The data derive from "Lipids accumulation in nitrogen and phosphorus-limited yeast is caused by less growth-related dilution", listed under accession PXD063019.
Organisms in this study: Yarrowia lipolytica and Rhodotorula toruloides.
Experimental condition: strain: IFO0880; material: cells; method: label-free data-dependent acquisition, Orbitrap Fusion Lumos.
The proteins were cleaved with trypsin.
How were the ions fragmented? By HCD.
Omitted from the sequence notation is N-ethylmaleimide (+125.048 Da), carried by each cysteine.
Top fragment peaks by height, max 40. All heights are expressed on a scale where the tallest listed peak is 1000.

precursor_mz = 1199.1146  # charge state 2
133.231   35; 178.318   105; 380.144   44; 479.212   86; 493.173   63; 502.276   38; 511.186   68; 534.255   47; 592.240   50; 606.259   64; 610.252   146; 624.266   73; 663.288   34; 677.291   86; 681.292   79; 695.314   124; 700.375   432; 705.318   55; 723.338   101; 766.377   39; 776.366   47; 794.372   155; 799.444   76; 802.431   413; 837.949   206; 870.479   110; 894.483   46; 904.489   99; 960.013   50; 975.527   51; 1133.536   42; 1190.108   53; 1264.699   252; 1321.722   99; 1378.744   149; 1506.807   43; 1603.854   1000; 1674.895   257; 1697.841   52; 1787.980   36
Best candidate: VSYEMIAPQGGPPSIAVPTHFAK (99%)
Chemical formula: C110H169N27O31S; Monoisotopic mass: 2396.2199 Da; Precursor neutral mass: 2396.215 Da
Peak identities:
133.231   35 [unassigned]; 178.318   105 [unassigned]; 380.144   44 [int SYE]; 479.212   86 [b4+]; 493.173   63 [unassigned]; 502.276   38 [y4+]; 511.186   68 [int SYEM]; 534.255   47 [unassigned]; 592.240   50 [b5-H2O+]; 606.259   64 [unassigned]; 610.252   146 [b5+]; 624.266   73 [unassigned]; 663.288   34 [unassigned]; 677.291   86 [unassigned]; 681.292   79 [unassigned]; 695.314   124 [unassigned]; 700.375   432 [y6+]; 705.318   55 [unassigned]; 723.338   101 [b6+]; 766.377   39 [a7+]; 776.366   47 [b7-H2O+]; 794.372   155 [b7+]; 799.444   76 [y7+]; 802.431   413 [y16++]; 837.949   206 [y17++]; 870.479   110 [y8+]; 894.483   46 [y18++]; 904.489   99 [unassigned]; 960.013   50 [y19++]; 975.527   51 [unassigned]; 1133.536   42 [b11+]; 1190.108   53 [p-H2O++]; 1264.699   252 [y12+]; 1321.722   99 [y13+]; 1378.744   149 [y14+]; 1506.807   43 [y15+]; 1603.854   1000 [y16+]; 1674.895   257 [y17+]; 1697.841   52 [b17+]; 1787.980   36 [y18+]